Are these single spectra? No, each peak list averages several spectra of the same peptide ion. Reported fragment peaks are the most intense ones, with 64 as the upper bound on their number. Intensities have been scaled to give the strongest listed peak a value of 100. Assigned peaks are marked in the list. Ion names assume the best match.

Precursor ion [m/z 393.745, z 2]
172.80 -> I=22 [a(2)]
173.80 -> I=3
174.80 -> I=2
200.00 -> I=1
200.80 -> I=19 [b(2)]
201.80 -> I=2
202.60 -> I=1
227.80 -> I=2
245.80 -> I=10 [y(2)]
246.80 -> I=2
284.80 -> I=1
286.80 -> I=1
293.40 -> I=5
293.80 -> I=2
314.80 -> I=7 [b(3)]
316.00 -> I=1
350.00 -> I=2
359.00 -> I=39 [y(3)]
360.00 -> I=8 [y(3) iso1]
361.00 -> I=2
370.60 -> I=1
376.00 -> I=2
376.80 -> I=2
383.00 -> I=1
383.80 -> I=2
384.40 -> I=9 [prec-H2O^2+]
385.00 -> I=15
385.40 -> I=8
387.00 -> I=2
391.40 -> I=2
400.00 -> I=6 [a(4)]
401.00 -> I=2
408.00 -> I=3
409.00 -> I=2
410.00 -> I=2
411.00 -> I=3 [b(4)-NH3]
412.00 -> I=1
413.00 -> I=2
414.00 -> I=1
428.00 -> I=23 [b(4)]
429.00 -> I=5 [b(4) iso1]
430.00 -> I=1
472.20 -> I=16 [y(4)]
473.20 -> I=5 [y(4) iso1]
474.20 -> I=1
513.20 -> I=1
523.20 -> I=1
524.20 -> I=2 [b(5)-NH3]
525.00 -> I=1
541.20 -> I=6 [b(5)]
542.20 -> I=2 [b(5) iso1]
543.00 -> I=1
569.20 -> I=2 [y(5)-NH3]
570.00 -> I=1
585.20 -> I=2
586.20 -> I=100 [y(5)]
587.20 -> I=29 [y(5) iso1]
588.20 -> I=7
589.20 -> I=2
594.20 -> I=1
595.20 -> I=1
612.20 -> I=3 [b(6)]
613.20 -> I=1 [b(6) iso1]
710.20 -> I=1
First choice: SLNIIAR (99%)
PTMs: none
Explained intensity: 76%

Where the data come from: Source organism: Danio rerio. Fragmentation type: CID. Fragment m/z values are accurate only to about 0.5.